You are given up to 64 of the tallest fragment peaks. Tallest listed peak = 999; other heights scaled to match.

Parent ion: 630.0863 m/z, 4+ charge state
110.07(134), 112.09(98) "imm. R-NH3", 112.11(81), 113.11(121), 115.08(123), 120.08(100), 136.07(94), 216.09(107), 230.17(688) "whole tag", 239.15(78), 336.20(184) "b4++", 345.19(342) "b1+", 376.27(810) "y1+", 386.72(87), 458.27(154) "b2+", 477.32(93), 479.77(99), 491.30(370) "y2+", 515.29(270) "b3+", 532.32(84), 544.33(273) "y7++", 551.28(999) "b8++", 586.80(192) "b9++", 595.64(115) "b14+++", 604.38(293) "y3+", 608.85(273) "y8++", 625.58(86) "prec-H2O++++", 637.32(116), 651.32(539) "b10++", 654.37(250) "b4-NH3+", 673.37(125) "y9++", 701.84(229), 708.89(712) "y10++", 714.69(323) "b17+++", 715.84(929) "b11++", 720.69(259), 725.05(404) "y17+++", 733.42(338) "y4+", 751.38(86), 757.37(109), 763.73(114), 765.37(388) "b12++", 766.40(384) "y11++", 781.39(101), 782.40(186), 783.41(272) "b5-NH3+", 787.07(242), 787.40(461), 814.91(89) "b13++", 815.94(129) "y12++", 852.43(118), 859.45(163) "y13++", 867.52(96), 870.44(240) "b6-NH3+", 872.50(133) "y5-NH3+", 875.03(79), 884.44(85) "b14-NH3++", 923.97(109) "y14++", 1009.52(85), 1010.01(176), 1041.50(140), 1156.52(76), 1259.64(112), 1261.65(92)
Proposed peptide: [+229.1629]-DLGRESVDAEEVVREIDK[+229.1629], 99%
Mods: a TMT 6/10/11-plex tag on the N-terminus and a TMT 6/10/11-plex tag on K18
Molecular formula: C101[13C]8H183N27[15N]2O38
Calculated monoisotopic mass: 2516.3488 Da
Precursor mass error: -13.0 ppm
Cleavages seen: 17 of 17
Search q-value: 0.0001
Protein match: Protocadherin 17 (Pcdh17, Q5HZI5)
Residues: 1125-1142
Order not shown by the fragments: none

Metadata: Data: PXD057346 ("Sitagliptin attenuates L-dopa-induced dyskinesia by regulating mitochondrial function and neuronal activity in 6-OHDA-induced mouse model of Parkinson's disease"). The origin of the sample is Mus musculus. Sample details: run type: fraction series; material: striatum; mixed conditions: vehicle + L-dopa and sitagliptin + L-dopa; fraction: fraction 01. The protein sample was treated with trypsin for digestion. Instrument = Orbitrap Exploris 240; fragmentation = HCD.